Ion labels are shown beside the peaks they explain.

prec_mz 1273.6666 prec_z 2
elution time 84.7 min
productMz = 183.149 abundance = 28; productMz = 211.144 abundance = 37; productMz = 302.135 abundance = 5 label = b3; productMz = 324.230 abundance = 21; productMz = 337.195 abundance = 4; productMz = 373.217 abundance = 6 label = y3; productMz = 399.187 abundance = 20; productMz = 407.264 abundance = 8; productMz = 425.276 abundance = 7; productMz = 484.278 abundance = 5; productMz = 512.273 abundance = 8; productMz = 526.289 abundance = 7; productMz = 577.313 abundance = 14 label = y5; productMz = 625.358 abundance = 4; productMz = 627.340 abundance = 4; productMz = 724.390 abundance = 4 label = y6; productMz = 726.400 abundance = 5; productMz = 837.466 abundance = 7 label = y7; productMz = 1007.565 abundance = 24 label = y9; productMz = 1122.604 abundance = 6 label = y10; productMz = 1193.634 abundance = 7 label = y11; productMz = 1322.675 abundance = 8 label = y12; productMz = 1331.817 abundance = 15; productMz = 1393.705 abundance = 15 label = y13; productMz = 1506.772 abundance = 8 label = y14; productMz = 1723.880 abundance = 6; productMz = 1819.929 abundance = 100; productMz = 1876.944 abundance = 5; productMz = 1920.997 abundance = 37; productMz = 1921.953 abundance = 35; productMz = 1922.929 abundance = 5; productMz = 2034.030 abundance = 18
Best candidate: SDVAVITPQELAEADGIIFGFPTR [0.90]
Modified residues: none
Monoisotopic mass: 2545.3064 Da
Mass error: +4.8 ppm
Backbone bonds with an ion: 11 of 23
Neutral mass: 2545.319 Da
Order not shown by the fragments: S1-V3, A4-E10, G16-I17, G20-F21, P22-R24

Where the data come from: Protease: trypsin. Fragment spectra were generated by HCD and measured on Q Exactive HF.